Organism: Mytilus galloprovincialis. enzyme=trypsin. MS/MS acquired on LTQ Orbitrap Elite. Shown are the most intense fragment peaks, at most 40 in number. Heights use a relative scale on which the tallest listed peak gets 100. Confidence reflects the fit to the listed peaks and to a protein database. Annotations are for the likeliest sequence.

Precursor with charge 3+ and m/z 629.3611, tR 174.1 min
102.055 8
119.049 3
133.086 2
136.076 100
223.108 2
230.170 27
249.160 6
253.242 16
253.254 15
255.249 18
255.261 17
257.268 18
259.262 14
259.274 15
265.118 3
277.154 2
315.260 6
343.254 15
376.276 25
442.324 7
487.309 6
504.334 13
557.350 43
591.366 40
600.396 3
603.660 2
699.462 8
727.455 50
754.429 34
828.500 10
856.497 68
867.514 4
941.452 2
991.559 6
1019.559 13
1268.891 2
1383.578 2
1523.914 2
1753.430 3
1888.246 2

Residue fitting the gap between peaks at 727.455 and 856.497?
They sit 129.042 apart, and that matches glutamate (E) (residue mass 129.043).

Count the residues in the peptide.
The peptide is 12 residues long.

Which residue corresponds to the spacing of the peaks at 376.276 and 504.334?
Spacing 128.058 -> glutamine (Q), residue mass 128.059.

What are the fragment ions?
102.055 Imm-E, 136.076 Imm-Y, 230.170 tag ion, 249.160 internal-YL-CO, 277.154 internal-YL, 315.260 a1, 343.254 b1, 376.276 y1, 442.324 b2, 487.309 y2-NH3, 504.334 y2, 557.350 b3, 591.366 y3, 699.462 a5, 727.455 b5, 754.429 y4, 828.500 a6, 856.497 b6, 867.514 y5, 991.559 a7, 1019.559 b7

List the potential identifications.
#1 [+229.1629]-IVDAVEYLYSQK[+229.1629] (secure, 99%)